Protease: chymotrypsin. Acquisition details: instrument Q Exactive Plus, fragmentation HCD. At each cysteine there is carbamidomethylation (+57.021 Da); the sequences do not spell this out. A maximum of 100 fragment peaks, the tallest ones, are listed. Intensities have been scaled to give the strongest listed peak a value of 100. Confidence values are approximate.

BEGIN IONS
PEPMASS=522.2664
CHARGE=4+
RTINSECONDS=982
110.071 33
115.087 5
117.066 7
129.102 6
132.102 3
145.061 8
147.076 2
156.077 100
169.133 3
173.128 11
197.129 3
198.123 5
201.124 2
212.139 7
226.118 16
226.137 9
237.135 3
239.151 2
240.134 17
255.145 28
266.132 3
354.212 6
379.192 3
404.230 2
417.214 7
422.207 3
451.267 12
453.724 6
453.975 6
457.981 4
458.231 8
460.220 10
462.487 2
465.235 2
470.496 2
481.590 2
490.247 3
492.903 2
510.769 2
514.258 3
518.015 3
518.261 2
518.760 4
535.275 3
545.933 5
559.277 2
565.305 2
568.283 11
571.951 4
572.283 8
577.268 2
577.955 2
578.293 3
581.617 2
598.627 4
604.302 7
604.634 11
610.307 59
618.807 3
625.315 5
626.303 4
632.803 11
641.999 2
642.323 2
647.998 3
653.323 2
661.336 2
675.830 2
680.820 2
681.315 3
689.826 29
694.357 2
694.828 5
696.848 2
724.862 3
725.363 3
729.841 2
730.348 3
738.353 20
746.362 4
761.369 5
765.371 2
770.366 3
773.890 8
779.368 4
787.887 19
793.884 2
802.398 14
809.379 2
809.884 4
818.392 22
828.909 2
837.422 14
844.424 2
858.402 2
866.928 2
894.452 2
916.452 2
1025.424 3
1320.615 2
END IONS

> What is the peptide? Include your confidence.
GSLPQKSHGRTQDENPVVH (0.99)

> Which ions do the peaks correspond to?
110.071: imm H, 117.066: a2, 145.061: b2, 156.077: y1, 169.133: int. PV-CO, 173.128: int. SL-CO, 197.129: int. PV, 198.123: int. PQ-CO, 201.124: int. SL, 226.118: int. PQ, 226.137: y4++, 237.135: y2-H2O, 240.134: b3-H2O, 255.145: y2, 354.212: y3, 451.267: y4, 457.981: y16++++, 458.231: y16++++ isotope, 460.220: y8-H2O++, 518.015: p-NH3++++, 518.261: p-NH3++++ isotope, 535.275: y14+++, 545.933: b15+++, 565.305: y5, 577.955: y15+++, 578.293: b16+++, 610.307: y16+++, 626.303: y11++, 647.998: y17+++, 694.357: y6, 694.828: y12++, 696.848: b13++, 729.841: y13-NH3++, 730.348: y13-NH3++ isotope, 738.353: y13++, 761.369: b14++, 793.884: y14-NH3++, 802.398: y14++, 809.379: y7, 809.884: b15-NH3++, 818.392: b15++, 858.402: b16-NH3++, 866.928: b16++, 916.452: b17++